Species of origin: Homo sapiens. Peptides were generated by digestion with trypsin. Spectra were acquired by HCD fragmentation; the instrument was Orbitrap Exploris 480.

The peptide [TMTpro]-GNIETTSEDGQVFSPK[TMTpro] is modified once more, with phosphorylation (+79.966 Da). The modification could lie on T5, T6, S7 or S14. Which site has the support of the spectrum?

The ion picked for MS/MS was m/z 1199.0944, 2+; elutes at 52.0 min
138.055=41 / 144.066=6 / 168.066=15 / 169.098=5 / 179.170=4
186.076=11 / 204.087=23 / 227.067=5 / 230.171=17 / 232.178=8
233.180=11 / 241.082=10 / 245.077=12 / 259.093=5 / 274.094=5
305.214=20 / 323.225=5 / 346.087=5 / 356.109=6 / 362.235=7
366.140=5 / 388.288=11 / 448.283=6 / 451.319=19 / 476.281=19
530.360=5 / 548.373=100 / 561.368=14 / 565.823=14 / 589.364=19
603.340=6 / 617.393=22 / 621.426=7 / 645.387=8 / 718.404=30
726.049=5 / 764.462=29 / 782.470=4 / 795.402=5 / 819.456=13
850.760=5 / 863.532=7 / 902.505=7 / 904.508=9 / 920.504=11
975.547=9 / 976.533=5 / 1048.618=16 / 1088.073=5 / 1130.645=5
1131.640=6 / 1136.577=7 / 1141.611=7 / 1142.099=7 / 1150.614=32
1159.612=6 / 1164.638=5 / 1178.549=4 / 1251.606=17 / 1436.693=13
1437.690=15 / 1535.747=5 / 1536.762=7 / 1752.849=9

On the basis of b8 at 1136.577, b9 at 1251.606 and b11 at 1436.693, the site that fits is S14, not S7. Agreement with b6 at 920.504, b9 at 1251.606 and b11 at 1436.693 is found for S14 but not for T6. Take b5 at 819.456, b9 at 1251.606 and b11 at 1436.693: this evidence fits S14 and not T5. Site: S14. Peptide: [TMTpro]-GNIETTSEDGQVFS[Phospho]PK[TMTpro].

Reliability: very high
Peak identities: y1 = 451.319; y2 = 548.373; b1 = 362.235; b2 = 476.281; b3 = 589.364; b4 = 718.404; b5 = 819.456; b6 = 920.504; b8 = 1136.577; b9 = 1251.606; b11 = 1436.693; b12 = 1535.747; y2-18 = 530.360; y3-98 = 617.393; y4-98 = 764.462; y5-98 = 863.532; y7-98 = 1048.618; b6-18 = 902.505; a2 = 448.283; a3 = 561.368; internal ED-18 = 227.067; internal ED = 245.077; cleaved tag = 305.214; b11 M+1 = 1437.690; b12 M+1 = 1536.762